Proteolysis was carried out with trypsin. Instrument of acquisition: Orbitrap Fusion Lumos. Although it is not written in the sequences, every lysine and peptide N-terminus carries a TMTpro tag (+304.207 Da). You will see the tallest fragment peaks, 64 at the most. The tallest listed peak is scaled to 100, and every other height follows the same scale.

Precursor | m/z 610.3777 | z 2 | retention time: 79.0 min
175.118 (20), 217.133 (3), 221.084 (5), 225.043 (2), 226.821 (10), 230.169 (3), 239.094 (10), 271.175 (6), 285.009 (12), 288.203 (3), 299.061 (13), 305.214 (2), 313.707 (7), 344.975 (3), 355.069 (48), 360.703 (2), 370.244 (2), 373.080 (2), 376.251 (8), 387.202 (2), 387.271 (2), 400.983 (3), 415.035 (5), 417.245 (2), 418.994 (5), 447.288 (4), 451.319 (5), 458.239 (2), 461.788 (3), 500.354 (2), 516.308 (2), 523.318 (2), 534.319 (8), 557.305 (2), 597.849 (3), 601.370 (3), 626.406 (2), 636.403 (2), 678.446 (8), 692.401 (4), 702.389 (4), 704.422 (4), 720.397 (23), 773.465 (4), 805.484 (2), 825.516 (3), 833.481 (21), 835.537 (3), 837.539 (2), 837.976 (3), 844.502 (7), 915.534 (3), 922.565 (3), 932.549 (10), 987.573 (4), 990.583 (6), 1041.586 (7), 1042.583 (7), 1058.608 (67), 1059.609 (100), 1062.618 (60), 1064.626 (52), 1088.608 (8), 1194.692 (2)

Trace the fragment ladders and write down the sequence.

Converting the precursor at m/z 610.3777 (2+) to neutral mass gives 1218.741 Da.

Take water plus a proton (19.018) as the start and read the y series from the C-terminus:
y1 175.118: +156.100 = R
y2 288.203: +113.085 = L/I
y3 387.271: +99.068 = V
y4 500.354: +113.083 = L/I
y6 773.465: +273.111 = possibly S + W (order not shown)
y7 844.502: +71.037 = A
Subtract the last y ion from the whole peptide (MH+): 375.25 = A with the terminal +304.21

b fragments, read from the N-terminus, starting with one proton (1.007):
b1 376.251: +375.244 = A with the terminal +304.21
b2 447.288: +71.037 = A
b3 534.319: +87.031 = S
b4 720.397: +186.078 = W
b5 833.481: +113.084 = L/I
b6 932.549: +99.068 = V
Interval from the last b ion to the full peptide (MH+ less H2O): 269.19 = possibly L/I + R (order not shown)

Peptide match AASWLVLR; calc. mass 1218.741 Da. Telling L from I takes more than these masses.

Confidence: 99%
Peak annotations: 175.118 -> y(1), 271.175 -> y(2)-NH3, 288.203 -> y(2), 305.214 -> cleaved tag, 370.244 -> y(3)-NH3, 376.251 -> b(1), 387.202 -> SWL internal, 387.271 -> y(3), 447.288 -> b(2), 458.239 -> ASWL internal, 500.354 -> y(4), 516.308 -> b(3)-H2O, 534.319 -> b(3), 601.370 -> precursor-H2O++, 692.401 -> a(4), 702.389 -> b(4)-H2O, 720.397 -> b(4), 773.465 -> y(6), 805.484 -> a(5), 833.481 -> b(5), 844.502 -> y(7), 932.549 -> b(6)